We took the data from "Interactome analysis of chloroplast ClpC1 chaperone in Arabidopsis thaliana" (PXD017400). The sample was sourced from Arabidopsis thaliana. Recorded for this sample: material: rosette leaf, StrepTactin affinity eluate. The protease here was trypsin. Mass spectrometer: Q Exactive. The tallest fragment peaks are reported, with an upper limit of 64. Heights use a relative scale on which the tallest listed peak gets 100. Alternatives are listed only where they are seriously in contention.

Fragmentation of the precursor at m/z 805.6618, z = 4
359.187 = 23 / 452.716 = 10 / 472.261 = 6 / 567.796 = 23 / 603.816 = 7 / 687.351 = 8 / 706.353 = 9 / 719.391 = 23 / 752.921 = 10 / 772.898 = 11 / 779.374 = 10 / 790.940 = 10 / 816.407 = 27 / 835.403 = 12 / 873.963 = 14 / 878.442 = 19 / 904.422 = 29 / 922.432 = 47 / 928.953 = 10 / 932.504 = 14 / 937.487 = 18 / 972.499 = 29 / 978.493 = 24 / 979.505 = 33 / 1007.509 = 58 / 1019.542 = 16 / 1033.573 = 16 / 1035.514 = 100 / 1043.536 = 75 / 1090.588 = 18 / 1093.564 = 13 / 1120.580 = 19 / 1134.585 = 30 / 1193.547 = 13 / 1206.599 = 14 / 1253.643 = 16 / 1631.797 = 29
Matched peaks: y(3) 359.187, b(7)-H2O^2 452.716, b(3)-H2O 472.261, b(9)^2 567.796, b(5) 706.353, y(12)^2 772.898, y(13)^2 816.407, b(6) 835.403, b(7)-H2O 904.422, b(7) 922.432, y(16)^2 972.499, b(8) 1035.514, y(18)^2 1043.536, y(9) 1090.588, b(9) 1134.585, y(10) 1253.643, y(13) 1631.797
Suggested sequence: (+57.02)-LRYTDESLVAAAQLSYQYISDRFLPDK, 30%; alternatively LRYTD(+57.02)ESLVAAAQLSYQYISDRFLPDK, 5%; alternatively something unlisted, 65%
These differ only in where the modification sits.
Neutral mass: 3218.618 Da